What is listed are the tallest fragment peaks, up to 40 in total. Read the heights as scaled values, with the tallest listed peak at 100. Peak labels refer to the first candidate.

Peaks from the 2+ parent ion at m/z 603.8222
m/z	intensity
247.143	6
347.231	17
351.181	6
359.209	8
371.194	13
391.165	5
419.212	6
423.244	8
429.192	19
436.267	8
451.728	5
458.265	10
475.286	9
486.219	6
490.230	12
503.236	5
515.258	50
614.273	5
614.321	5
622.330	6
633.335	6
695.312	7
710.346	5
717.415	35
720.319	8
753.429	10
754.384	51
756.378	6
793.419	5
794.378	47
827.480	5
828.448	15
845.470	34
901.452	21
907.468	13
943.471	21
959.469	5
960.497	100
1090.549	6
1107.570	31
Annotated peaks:
y_3 +ISK: 347.231
y_4 +Q: 475.286
y_6 +IE: 717.415
y_6++: 359.209
y_7 +Q: 845.470
y_7++: 423.244
y_8 +D: 960.497
y_9 +F: 1107.570
b_2 +VF: 247.143
b_4 +DQ: 490.230
y_4-NH3: 458.265
y_7-NH3: 828.448
y_8-NH3: 943.471
y_9-NH3: 1090.549
internal QIE: 371.194
internal DQIE: 486.219
Candidate peptides:
  VFDQIEQISK [0.99]
Elemental formula: C54H87N13O18 | Monoisotopic mass: 1205.6292 Da | Intensity explained: 52% | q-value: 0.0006 | Neutral mass: 1205.630 Da | Order taken from the database: I5-E6, I8-K10

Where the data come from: The sample was obtained from Adineta vaga. Experimental condition: material: whole animal soluble protein extract. Cleavage enzyme: trypsin. Data were collected on timsTOF Pro.